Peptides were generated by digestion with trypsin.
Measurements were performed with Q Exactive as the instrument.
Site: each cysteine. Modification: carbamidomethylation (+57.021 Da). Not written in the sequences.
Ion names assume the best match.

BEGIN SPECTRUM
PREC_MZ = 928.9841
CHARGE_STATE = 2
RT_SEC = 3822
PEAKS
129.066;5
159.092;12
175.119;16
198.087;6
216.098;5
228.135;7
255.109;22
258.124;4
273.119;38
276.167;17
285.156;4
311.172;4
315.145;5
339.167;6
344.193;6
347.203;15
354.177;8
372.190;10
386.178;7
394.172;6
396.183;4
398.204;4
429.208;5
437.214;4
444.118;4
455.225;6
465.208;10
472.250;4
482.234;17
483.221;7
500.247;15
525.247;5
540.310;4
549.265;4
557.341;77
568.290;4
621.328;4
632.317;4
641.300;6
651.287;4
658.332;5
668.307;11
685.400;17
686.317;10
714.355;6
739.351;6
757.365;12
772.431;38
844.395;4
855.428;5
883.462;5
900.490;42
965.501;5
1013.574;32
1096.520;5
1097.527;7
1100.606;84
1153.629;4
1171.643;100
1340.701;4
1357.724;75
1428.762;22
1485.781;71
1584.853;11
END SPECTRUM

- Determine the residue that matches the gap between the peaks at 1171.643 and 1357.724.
  The separation is 186.081, consistent with tryptophan (W) at residue mass 186.079.

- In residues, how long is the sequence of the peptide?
  A total of 18 residues.

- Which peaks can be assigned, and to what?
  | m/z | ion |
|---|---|
| 129.066 | int GA |
| 159.092 | immonium W |
| 175.119 | y_1 |
| 198.087 | int SQ-H2O |
| 216.098 | int SQ |
| 228.135 | int QV |
| 255.109 | b_3-H2O |
| 258.124 | int AW |
| 273.119 | b_3 |
| 276.167 | y_2 |
| 285.156 | int QVG |
| 315.145 | int GAW |
| 344.193 | a_4 |
| 347.203 | y_3 |
| 354.177 | b_4-H2O |
| 372.190 | b_4 |
| 429.208 | b_5 |
| 472.250 | a_6 |
| 482.234 | b_6-H2O |
| 483.221 | b_6-NH3 |
| 500.247 | b_6 |
| 540.310 | y_5-NH3 |
| 557.341 | y_5 |
| 685.400 | y_6 |
| 739.351 | b_8-H2O |
| 757.365 | b_8 |
| 772.431 | y_7 |
| 844.395 | b_9 |
| 883.462 | y_8-NH3 |
| 900.490 | y_8 |
| 1013.574 | y_9 |
| 1100.606 | y_10 |
| 1153.629 | y_11-H2O |
| 1171.643 | y_11 |
| 1340.701 | y_12-NH3 |
| 1357.724 | y_12 |
| 1428.762 | y_13 |
| 1485.781 | y_14 |
| 1584.853 | y_15 |

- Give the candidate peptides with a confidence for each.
  GSQVGAWASLQSQPLATR
Conf.: very strong, 99%

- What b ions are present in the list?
  b3, b4, b5, b6, b8 and b9.

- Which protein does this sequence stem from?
  Pyridoxine/pyridoxamine 5'-phosphate oxidase (pdxH, Q1DCS1), residues 124 to 141.